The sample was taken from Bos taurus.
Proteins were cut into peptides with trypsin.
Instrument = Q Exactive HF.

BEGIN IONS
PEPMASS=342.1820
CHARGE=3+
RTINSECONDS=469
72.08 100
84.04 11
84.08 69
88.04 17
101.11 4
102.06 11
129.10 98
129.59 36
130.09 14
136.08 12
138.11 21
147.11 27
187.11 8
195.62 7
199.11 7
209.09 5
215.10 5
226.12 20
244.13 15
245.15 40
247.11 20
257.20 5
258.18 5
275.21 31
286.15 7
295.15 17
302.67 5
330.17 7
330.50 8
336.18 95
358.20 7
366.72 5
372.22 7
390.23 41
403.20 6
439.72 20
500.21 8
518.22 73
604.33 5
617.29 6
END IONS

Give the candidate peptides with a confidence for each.
EYKDVDKK
ID confidence: secure, 99%

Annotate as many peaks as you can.
mz,ion
147.11,y1
275.21,y2
138.11,y2^2
390.23,y3
195.62,y3^2
245.15,y4^2
604.33,y5
302.67,y5^2
366.72,y6^2
439.72,b7^2
129.10,y1-18
130.09,y1-17
257.20,y2-18
258.18,y2-17
129.59,y2-17^2
372.22,y3-18
187.11,y3-17^2
358.20,y6-17^2
403.20,b3-18
518.22,b4-18
617.29,b5-18
102.06,a1
336.18,p-18^3
215.10,int. DV
244.13,int. KD
72.08,imm. V
84.04,imm. E-18
84.08,imm. K-17
88.04,imm. D
101.11,imm. K
136.08,imm. Y

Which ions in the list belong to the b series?
b7.

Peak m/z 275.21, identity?
The peak at m/z 275.21 comes from y2, that is, the last 2 residues (KK), charge 1+.